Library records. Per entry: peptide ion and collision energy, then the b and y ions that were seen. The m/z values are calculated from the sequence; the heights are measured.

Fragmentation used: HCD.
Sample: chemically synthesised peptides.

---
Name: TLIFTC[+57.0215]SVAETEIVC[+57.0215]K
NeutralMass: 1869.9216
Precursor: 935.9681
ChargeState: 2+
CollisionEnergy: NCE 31
mz_array: [147.113, 215.139, 307.143, 328.223, 406.212, 519.296, 749.386, 878.429, 949.466, 1048.534, 1135.566, 1295.597, 1396.645, 1543.713]
intensity_array: [14, 100, 42, 49, 35, 17, 18, 28, 59, 19, 33, 25, 29, 19]
assignment: ["y_1", "b_2", "y_2", "b_3", "y_3", "y_4", "y_6", "y_7", "y_8", "y_9", "y_10", "y_11", "y_12", "y_13"]

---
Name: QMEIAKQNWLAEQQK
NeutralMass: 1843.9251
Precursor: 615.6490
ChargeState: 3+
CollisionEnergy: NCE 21
mz_array: [147.113, 260.106, 302.158, 358.701, 389.149, 403.230, 451.740, 508.762, 532.273, 565.277, 573.270, 603.310, 621.819, 636.838, 672.357, 701.365, 716.394, 721.858, 728.899, 793.420, 858.941, 902.473, 1016.516]
intensity_array: [2, 10, 3, 7, 5, 5, 2, 2, 17, 6, 2, 100, 3, 17, 46, 1, 50, 2, 21, 53, 9, 5, 2]
assignment: ["y_1", "b_2", "y_5++", "y_6++", "b_3", "y_3", "y_7++", "y_8++", "y_4", "b_9++", "b_5", "y_5", "b_10++", "y_10++", "y_11++", "b_6", "y_6", "b_12++", "y_12++", "y_13++", "y_14++", "y_7", "y_8"]

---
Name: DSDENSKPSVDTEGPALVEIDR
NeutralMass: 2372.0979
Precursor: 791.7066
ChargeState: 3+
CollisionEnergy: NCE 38
mz_array: [175.119, 202.119, 203.066, 290.146, 318.093, 403.230, 447.136, 456.761, 532.273, 561.179, 631.341, 648.211, 744.425, 776.306, 815.462, 912.515, 960.391, 969.536, 1059.459, 1098.579, 1174.486, 1199.627, 1314.654, 1404.576, 1413.722, 1461.598, 1597.807]
intensity_array: [85, 1, 18, 12, 17, 32, 12, 7, 56, 5, 100, 14, 68, 4, 49, 66, 4, 73, 3, 14, 4, 11, 5, 3, 3, 3, 6]
assignment: ["y_1", "y_3++", "b_2", "y_2", "b_3", "y_3", "b_4", "y_8++", "y_4", "b_5", "y_5", "b_6", "y_6", "b_7", "y_7", "y_8", "b_9", "y_9", "b_10", "y_10", "b_11", "y_11", "y_12", "b_13", "y_13", "b_14", "y_15"]

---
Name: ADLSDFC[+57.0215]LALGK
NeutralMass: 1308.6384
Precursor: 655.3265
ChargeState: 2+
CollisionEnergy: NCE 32
mz_array: [147.113, 187.071, 204.134, 300.155, 317.218, 387.187, 388.255, 404.723, 501.340, 502.214, 505.752, 562.294, 661.370, 808.439, 923.466, 1010.498, 1123.582]
intensity_array: [30, 49, 75, 37, 51, 13, 47, 3, 22, 6, 3, 6, 41, 42, 62, 100, 13]
assignment: ["y_1", "b_2", "y_2", "b_3", "y_3", "b_4", "y_4", "y_7++", "y_5", "b_5", "y_9++", "y_10++", "y_6", "y_7", "y_8", "y_9", "y_10"]

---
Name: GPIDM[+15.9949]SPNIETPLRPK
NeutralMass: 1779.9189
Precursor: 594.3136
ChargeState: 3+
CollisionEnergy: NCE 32
mz_array: [147.113, 155.081, 244.166, 268.166, 305.705, 356.229, 383.193, 400.267, 420.751, 477.293, 513.351, 530.228, 534.314, 582.840, 610.404, 617.260, 626.356, 699.874, 711.451, 714.313, 757.388, 813.930, 828.356, 840.494, 941.440, 953.578, 1067.621, 1070.482, 1164.674, 1171.530, 1251.706]
intensity_array: [2, 42, 7, 8, 30, 9, 6, 6, 1, 2, 9, 9, 1, 17, 100, 14, 9, 6, 66, 1, 15, 8, 39, 43, 9, 8, 3, 3, 8, 1, 2]
assignment: ["y_1", "b_2", "y_2", "b_3", "y_5++", "y_6++", "b_4", "y_3", "y_7++", "y_8++", "y_4", "b_5", "y_9++", "y_10++", "y_5", "b_6", "y_11++", "y_12++", "y_6", "b_7", "y_13++", "y_14++", "b_8", "y_7", "b_9", "y_8", "y_9", "b_10", "y_10", "b_11", "y_11"]

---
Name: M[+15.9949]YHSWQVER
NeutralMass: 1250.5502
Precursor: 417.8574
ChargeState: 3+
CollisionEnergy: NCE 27
mz_array: [175.119, 202.119, 304.162, 311.106, 361.142, 403.230, 425.171, 448.165, 531.289, 535.197, 552.765, 717.368, 721.276, 804.400, 849.335]
intensity_array: [27, 6, 36, 1, 6, 100, 2, 6, 50, 4, 7, 3, 4, 7, 5]
assignment: ["y_1", "y_3++", "y_2", "b_2", "b_5++", "y_3", "b_6++", "b_3", "y_4", "b_4", "y_8++", "y_5", "b_5", "y_6", "b_6"]

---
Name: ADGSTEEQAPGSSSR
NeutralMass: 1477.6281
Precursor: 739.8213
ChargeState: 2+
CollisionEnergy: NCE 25
mz_array: [175.119, 262.151, 331.125, 349.183, 493.237, 524.239, 561.215, 574.763, 590.289, 646.789, 661.326, 690.258, 789.385, 818.316, 889.353, 918.428, 1047.470, 1148.518]
intensity_array: [3, 3, 5, 4, 6, 3, 6, 4, 100, 8, 40, 7, 23, 15, 32, 24, 21, 9]
assignment: ["y_1", "y_2", "b_4", "y_3", "y_5", "y_10++", "b_6", "y_11++", "y_6", "y_13++", "y_7", "b_7", "y_8", "b_8", "b_9", "y_9", "y_10", "y_11"]

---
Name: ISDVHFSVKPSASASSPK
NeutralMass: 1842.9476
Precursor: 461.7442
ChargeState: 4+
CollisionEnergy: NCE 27
mz_array: [147.113, 201.123, 244.166, 245.137, 276.642, 288.653, 331.198, 350.177, 415.219, 416.214, 418.230, 423.559, 431.566, 477.253, 480.261, 489.267, 510.275, 529.796, 534.270, 548.618, 566.621, 573.312, 576.299, 577.628, 646.846, 647.336, 678.351, 713.870, 715.375, 734.368, 757.386, 764.910, 800.902, 822.423, 831.421, 885.446, 959.516, 1013.541, 1145.616]
intensity_array: [1, 2, 3, 1, 1, 1, 1, 1, 1, 18, 1, 1, 1, 10, 3, 1, 11, 1, 1, 12, 1, 5, 4, 100, 12, 10, 1, 1, 5, 3, 1, 1, 1, 1, 10, 1, 1, 1, 1]
assignment: ["y_1", "b_2", "y_2", "y_5++", "b_5++", "y_6++", "y_3", "b_6++", "b_4", "y_9++", "y_4", "b_12+++", "y_13+++", "y_14+++", "y_10++", "y_5", "y_15+++", "y_11++", "b_16+++", "y_16+++", "b_17+++", "y_12++", "y_6", "y_17+++", "y_13++", "y_7", "b_13++", "b_14++", "y_14++", "y_8", "b_15++", "y_15++", "b_16++", "y_16++", "y_9", "b_8", "y_10", "b_9", "y_12"]

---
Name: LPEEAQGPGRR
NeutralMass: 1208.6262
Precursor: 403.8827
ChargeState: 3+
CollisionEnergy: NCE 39
mz_array: [175.119, 211.144, 243.151, 271.662, 335.691, 371.209, 435.731, 485.294, 500.252, 540.266, 542.316, 548.778]
intensity_array: [69, 4, 5, 9, 10, 52, 65, 5, 100, 5, 13, 35]
assignment: ["y_1", "b_2", "y_4++", "y_5++", "y_6++", "y_7++", "y_8++", "y_4", "y_9++", "b_5", "y_5", "y_10++"]

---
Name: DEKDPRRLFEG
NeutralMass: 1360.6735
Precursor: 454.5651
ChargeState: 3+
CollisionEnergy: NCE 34
mz_array: [205.082, 245.077, 352.150, 373.172, 389.222, 437.748, 488.199, 495.262, 559.309, 621.336, 623.831]
intensity_array: [1, 1, 1, 5, 1, 100, 16, 1, 1, 1, 1]
assignment: ["y_2", "b_2", "y_3", "b_3", "y_6++", "y_7++", "b_4", "y_8++", "y_9++", "y_5", "y_10++"]

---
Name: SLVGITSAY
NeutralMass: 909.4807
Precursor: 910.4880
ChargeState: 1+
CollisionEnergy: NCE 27
mz_array: [182.081, 201.123, 253.118, 300.192, 340.150, 357.213, 441.198, 470.297, 554.282, 571.345, 611.304, 658.377, 710.372, 729.414]
intensity_array: [6, 22, 16, 19, 9, 100, 22, 50, 6, 34, 8, 12, 15, 15]
assignment: ["y_1", "b_2", "y_2", "b_3", "y_3", "b_4", "y_4", "b_5", "y_5", "b_6", "y_6", "b_7", "y_7", "b_8"]

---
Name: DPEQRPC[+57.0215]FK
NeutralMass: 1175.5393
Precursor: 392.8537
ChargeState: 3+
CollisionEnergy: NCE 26
mz_array: [147.113, 213.087, 276.136, 294.181, 342.130, 354.187, 418.216, 454.212, 482.737, 531.263, 551.265, 835.424, 964.467]
intensity_array: [11, 8, 6, 7, 3, 12, 61, 3, 100, 55, 26, 5, 3]
assignment: ["y_1", "b_2", "y_4++", "y_2", "b_3", "y_5++", "y_6++", "y_3", "y_7++", "y_8++", "y_4", "y_6", "y_7"]